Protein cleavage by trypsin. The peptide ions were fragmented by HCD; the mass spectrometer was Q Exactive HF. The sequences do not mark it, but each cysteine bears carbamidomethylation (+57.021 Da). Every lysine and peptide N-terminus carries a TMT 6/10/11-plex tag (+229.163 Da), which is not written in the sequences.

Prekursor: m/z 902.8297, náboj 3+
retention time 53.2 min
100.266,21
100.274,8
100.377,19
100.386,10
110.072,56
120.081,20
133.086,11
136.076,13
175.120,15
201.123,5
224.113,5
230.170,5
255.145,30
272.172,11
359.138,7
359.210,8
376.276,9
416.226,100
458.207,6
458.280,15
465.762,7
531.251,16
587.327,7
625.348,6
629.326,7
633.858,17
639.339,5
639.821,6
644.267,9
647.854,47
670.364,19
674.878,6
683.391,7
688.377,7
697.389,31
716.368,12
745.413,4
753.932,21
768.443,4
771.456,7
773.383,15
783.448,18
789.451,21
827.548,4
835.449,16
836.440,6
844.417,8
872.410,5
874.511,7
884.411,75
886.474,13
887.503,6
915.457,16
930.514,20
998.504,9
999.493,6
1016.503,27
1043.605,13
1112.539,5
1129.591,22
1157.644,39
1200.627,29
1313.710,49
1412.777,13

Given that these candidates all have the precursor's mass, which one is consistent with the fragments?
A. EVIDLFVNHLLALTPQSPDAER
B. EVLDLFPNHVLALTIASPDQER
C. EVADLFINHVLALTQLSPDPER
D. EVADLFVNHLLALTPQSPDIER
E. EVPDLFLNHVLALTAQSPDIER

The answer is E, EVPDLFLNHVLALTAQSPDIER. Series b and y, matched ions: 3 for A, 15 for B, 4 for C, 7 for D and 20 for E.

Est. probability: 0.99
Annotated peaks: [(110.07, "immonium H"), (120.08, "immonium F"), (175.12, "y1"), (230.17, "intact tag"), (359.21, "b1"), (458.28, "b2"), (629.33, "y5"), (639.34, "b9-NH3++"), (647.85, "b9++"), (670.36, "b4"), (697.39, "b10++"), (745.41, "b11-NH3++"), (753.93, "b11++"), (783.45, "b5"), (789.45, "b12++"), (844.42, "y7"), (887.50, "b14-H2O++"), (915.46, "y8"), (930.51, "b6"), (1016.50, "y9"), (1043.61, "b7"), (1129.59, "y10"), (1157.64, "b8"), (1200.63, "y11"), (1313.71, "y12"), (1412.78, "y13")]